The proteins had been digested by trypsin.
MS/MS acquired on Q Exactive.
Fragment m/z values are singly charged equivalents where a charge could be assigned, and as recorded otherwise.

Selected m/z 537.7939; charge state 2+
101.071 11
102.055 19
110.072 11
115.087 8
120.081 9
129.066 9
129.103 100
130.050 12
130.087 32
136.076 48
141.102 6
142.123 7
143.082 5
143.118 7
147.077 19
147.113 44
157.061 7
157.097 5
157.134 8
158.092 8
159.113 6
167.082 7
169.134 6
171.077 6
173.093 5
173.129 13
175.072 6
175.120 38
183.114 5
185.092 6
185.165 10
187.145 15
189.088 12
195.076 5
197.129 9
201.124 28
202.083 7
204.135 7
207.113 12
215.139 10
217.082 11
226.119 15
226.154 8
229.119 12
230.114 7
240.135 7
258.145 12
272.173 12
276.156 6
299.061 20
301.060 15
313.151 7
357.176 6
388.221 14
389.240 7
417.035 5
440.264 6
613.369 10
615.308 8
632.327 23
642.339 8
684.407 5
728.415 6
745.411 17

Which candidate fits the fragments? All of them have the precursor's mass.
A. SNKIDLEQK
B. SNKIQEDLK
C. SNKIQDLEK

Choose C, SNKIQDLEK.

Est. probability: 0.99
Fragment matches:
- 101.071: Imm-Q
- 102.055: Imm-E
- 129.103: y1-H2O
- 130.087: y1-NH3
- 147.113: y1
- 202.083: b2
- 258.145: y2-H2O
- 276.156: y2
- 313.151: b3-NH3
- 389.240: y3
- 632.327: y5
- 745.411: y6